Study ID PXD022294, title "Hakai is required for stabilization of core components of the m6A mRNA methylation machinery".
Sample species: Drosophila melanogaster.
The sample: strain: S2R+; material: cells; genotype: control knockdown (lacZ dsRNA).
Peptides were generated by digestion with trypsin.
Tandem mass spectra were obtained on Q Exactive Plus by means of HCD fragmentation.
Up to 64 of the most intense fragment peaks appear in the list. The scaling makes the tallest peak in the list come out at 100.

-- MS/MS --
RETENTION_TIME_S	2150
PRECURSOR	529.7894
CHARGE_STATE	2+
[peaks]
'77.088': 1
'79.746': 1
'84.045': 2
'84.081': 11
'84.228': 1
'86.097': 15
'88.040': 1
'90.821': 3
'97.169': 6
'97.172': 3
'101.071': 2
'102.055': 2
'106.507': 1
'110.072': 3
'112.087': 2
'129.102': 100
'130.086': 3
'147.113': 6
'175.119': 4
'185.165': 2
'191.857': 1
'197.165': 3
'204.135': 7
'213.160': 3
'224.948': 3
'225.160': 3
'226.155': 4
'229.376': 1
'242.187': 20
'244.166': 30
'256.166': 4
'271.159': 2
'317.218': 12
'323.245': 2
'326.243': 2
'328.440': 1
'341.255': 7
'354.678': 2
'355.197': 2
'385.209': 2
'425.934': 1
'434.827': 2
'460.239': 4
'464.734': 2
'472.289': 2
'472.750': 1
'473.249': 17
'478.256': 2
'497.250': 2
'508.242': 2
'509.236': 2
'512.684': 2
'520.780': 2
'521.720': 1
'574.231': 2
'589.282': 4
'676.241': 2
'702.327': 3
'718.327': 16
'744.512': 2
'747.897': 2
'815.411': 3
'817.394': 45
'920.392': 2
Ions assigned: y1+ 147.113, y2+ 244.166, y4+ 460.239, y5+ 589.282, y6+ 718.327, y7+ 817.394, y8++ 473.249, b2+ 242.187, b3+ 341.255, b7+ 815.411, y1-H2O+ 129.102, y1-NH3+ 130.086, y2-H2O+ 226.155, y3-H2O+ 355.197, y8-NH3++ 464.734, b2-NH3+ 225.160, b3-H2O+ 323.245, precursor-H2O++ 520.780, imm E-H2O 84.045, imm K-NH3 84.081, imm L/I 86.097, imm E 102.055
Likeliest peptide: LKVEESEPK 0.99
PTMs: none | Molecular formula: C46H79N11O17 | Precursor error: -1.2 ppm | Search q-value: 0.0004 | From protein: Pre-mRNA-processing factor 39 (Prp39, Q7KRW8) | Protein positions: 323-331 | Neutral mass: 1057.564 Da